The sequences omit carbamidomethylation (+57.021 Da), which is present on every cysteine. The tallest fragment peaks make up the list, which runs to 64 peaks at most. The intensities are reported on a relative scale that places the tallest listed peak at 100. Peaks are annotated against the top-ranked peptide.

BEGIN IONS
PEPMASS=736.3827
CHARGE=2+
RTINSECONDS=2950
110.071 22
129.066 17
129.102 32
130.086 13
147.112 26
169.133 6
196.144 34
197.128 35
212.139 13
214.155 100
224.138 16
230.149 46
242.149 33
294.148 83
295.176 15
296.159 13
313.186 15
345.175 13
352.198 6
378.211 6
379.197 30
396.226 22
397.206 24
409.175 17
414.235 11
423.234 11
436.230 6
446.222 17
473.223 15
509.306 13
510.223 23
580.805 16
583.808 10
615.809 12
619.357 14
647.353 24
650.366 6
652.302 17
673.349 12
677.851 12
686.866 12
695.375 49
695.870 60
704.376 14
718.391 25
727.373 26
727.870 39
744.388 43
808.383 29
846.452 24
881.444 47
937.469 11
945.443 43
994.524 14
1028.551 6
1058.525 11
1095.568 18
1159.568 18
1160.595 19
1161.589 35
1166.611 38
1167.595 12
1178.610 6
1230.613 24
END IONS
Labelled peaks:
110.071,immonium H
129.102,y1-H2O
130.086,y1-NH3
147.112,y1
214.155,a2
224.138,b2-H2O
230.149,y2-CH4SO
242.149,b2
294.148,y2
295.176,b3-H2O
296.159,b3-NH3
313.186,b3
345.175,y3-CH4SO
352.198,TLH internal
396.226,b4-H2O
397.206,b4-NH3
409.175,y3
414.235,b4
423.234,b8-H2O++
436.230,HAQV internal
446.222,y4-CH4SO
473.223,y8++
509.306,b5-H2O
510.223,y4
580.805,b11-H2O++
583.808,y11-CH4SO++
615.809,y11++
647.353,b6-NH3
673.349,y6-CH4SO
704.376,precursor-CH4SO++
718.391,b7-NH3
727.373,precursor-H2O++
727.870,precursor-NH3++
744.388,y7-CH4SO
808.383,y7
846.452,b8-NH3
881.444,y8-CH4SO
945.443,y8
994.524,y9-CH4SO
1058.525,y9
1159.568,y10
1160.595,b11-H2O
1161.589,b11-NH3
1166.611,y11-CH4SO
1178.610,b11
1230.613,y11
Top candidate: QIATLHAQVTDM(ox)K (very high)
PTMs: oxidation on M12
Theoretical neutral mass: 1470.7501 Da
Precursor error: +0.5 ppm
Intensity explained: 76%
Backbone bonds with an ion: 9 of 12
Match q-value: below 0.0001
From protein: Myosin-9 (Myh9, Q8VDD5)
Taxon: Mus musculus
Order not fixed by the main ion series: Q1-I2, A7-V9

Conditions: Sample source (organism): Mus musculus. The sample: strain: Pkd1 flox/flox; Pax8rtTA; TetOCre; material: primary kidney cell culture; extract: anti-Anks3 immunoprecipitate, 75 kDa gel band. Proteins were cut into peptides with trypsin. The data come from Q Exactive Plus.